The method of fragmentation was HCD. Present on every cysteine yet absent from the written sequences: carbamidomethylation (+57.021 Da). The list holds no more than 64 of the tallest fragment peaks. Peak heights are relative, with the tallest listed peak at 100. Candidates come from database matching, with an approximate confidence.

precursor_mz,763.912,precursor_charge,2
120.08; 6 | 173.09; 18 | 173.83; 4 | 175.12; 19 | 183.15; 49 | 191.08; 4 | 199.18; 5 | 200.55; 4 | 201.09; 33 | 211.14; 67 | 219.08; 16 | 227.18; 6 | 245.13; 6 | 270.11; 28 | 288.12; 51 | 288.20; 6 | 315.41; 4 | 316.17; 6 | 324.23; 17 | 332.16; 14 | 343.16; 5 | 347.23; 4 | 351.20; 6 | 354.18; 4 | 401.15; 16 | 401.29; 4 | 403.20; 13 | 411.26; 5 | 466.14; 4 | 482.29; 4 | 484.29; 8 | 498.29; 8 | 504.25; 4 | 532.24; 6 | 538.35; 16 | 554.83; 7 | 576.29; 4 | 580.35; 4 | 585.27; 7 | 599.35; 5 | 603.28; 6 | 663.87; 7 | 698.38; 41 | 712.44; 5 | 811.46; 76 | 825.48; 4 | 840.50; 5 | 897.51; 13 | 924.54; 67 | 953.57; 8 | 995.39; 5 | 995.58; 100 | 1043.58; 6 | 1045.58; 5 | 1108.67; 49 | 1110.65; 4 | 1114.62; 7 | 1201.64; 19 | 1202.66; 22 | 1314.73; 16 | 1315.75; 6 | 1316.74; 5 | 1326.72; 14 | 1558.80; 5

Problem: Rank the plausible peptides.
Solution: AESMLAILCHILR
Confidence in the match: 99%
Lower-ranked matches: nothing close

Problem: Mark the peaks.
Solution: 175.12: y1 +R | 288.20: y2 +L | 401.29: y3 +I | 538.35: y4 +H | 698.38: y5 +C | 811.46: y6 +L | 924.54: y7 +I | 995.58: y8 +A | 498.29: y8++ | 1108.67: y9 +L | 554.83: y9++ | 1326.72: y11 +SM | 663.87: y11++ | 201.09: b2 +AE | 288.12: b3 +S | 532.24: b5 +ML | 603.28: b6 +A | 270.11: b3-H2O | 401.15: b4-H2O | 585.27: b6-H2O | 173.09: a2 | 504.25: a5 | 191.08: int. SM-CO | 199.18: int. IL-CO | 219.08: int. SM | 227.18: int. IL | 245.13: int. ML | 316.17: int. MLA | 332.16: int. SML | 403.20: int. SMLA

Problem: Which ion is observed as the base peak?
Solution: m/z 995.58 corresponds to y8, i.e. the last 8 residues (AILCHILR), charge 1+.

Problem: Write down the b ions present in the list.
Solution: b2, b3, b5 and b6.